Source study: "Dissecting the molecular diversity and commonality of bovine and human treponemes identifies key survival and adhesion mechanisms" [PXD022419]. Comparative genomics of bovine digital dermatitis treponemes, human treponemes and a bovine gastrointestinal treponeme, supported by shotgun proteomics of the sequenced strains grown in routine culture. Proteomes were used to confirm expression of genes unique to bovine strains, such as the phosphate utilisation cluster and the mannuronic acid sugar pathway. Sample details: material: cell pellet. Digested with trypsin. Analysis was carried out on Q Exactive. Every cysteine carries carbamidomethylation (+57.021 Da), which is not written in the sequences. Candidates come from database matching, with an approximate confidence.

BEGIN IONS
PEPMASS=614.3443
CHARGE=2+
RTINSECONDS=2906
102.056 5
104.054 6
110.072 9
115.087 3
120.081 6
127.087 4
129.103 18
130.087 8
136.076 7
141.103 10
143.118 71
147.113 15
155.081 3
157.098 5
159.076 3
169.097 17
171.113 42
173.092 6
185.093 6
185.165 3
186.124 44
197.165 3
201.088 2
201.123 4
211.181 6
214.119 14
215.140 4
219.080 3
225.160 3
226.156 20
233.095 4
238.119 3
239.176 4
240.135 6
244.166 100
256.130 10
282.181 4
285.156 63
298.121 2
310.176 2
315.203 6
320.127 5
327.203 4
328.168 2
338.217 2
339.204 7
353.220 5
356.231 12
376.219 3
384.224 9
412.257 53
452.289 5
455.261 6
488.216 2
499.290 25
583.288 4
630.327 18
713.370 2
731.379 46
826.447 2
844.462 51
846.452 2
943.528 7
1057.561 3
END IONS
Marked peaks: 244.166 is y2; 143.118 is a2; 285.156 is b3; 412.257 is y4; 844.462 is y8; 731.379 is y7; 186.124 is NV-CO internal; 171.113 is b2; 499.290 is y5; 226.156 is y2-H2O; 630.327 is y6; 129.103 is y1-H2O; 169.097 is PA internal; 147.113 is y1; 214.119 is NV internal; 356.231 is a4; 256.130 is SPA internal; 141.103 is PA-CO internal; 384.224 is b4; 130.087 is y1-NH3; 943.528 is y9; 315.203 is y3; 185.093 is SP internal; 104.054 is immonium M; 157.098 is SP-CO internal; 320.127 is TMS internal; 233.095 is TM internal; 327.203 is LNV internal; 215.140 is LT internal; 238.119 is SPA-H2O internal; 219.080 is MS internal; 713.370 is y7-H2O; 826.447 is y8-H2O
Candidates:
1. GLNVLTMSPAPK (99%)
Mods: none
Calculated mass: 1226.6693 Da
Share of listed intensity explained: 85%
Bonds covered: 10 of 11
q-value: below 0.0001
Protein match: BAAT/Acyl-CoA thioester hydrolase C-terminal domain-containing protein (HMPREF9195_00584, A0AA87TFS4)